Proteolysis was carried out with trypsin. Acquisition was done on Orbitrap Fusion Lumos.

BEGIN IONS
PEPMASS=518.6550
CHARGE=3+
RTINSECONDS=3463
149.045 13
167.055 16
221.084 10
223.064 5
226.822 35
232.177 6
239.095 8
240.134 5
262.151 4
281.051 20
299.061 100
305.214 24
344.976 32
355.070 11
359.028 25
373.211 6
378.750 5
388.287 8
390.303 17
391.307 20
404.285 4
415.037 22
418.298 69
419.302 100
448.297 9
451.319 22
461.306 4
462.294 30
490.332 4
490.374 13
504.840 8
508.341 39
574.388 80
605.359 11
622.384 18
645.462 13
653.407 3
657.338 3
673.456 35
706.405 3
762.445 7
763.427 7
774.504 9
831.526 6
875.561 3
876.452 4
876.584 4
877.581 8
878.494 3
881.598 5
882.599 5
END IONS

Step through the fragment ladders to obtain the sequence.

The 3+ precursor ion, m/z 518.6550, has neutral mass 1552.943 Da.

The y series is read from the C-terminus and starts from water plus a proton (19.018):
y1 451.319: +432.301 = K(+304.21)
y2 508.341: +57.022 = G
y3 622.384: +114.043 = N
From: last y ion; to: whole peptide (MH+); difference: 931.57 = residues left unassigned

Starting from a proton (1.007), the b series reads from the N-terminus:
b1 418.298: +417.291 = L/I with the terminal +304.21
b? 574.388: +156.090 = maybe R, or G + V; order not shown
b? 673.456: +99.068 = V
b? 774.504: +101.048 = T
b? 831.526: +57.022 = G

Across the two ladders, b 831.526 to the complement of y 622.384: 101.05 = T

That gives [TMTpro]-L[156.090]VTGTNGK[TMTpro]; these steps do not settle the rest. Read L as L or I.

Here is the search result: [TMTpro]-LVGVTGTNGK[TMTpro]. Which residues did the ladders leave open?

VG weighs 156.090, for the gap of 156.090.
The peptide's calculated mass is 1552.943 Da.

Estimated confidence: very high
Assigned peaks:
mz,ion
574.388,b3
418.298,b1
508.341,y2
673.456,b4
305.214,tag ion
451.319,y1
622.384,y3
390.303,a1
645.462,a4
605.359,y3-NH3
774.504,b5
762.445,y5-H2O
763.427,y5-NH3
831.526,b6
490.332,y2-H2O
706.405,y4-NH3